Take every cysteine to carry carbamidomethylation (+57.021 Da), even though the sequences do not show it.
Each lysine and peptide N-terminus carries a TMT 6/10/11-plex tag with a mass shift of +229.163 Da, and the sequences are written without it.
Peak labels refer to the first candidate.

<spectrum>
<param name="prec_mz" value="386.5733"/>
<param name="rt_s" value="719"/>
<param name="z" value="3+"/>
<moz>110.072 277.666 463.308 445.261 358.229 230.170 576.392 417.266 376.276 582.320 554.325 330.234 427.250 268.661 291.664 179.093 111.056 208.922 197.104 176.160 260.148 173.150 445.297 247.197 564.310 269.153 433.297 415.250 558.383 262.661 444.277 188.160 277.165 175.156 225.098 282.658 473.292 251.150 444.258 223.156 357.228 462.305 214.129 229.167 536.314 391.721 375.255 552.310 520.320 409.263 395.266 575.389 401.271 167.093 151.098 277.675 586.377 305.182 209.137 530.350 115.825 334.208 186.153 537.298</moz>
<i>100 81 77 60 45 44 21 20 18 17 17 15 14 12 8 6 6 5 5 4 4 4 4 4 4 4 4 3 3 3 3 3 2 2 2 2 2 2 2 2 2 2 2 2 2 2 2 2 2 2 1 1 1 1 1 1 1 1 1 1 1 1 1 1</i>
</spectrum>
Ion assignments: 110.07 imm H, 463.31 y2, 445.26 b3, 358.23 b2, 230.17 intact tag, 576.39 y3, 417.27 a3, 376.28 y1, 582.32 b4, 554.33 a4, 330.23 a2, 427.25 b3-H2O, 291.66 b4++, 197.10 int(SH-CO), 445.30 y2-H2O, 564.31 b4-H2O, 558.38 y3-H2O, 225.10 int(SH), 282.66 b4-H2O++, 251.15 int(HI), 223.16 y2-H2O++, 357.23 y4++, 391.72 b6++
Top candidate: AGSHISK 75%
Precursor neutral mass: 1156.698 Da

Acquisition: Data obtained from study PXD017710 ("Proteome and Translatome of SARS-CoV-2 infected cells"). Organism(s): Homo sapiens. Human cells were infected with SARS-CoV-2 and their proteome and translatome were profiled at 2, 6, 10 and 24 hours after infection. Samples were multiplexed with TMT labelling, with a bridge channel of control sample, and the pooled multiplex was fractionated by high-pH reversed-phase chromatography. Sample conditions: run type: fraction series; material: cells; fraction: 7. Proteins were subjected to digestion with trypsin. Fragmentation by HCD; spectra measured on Q Exactive HF.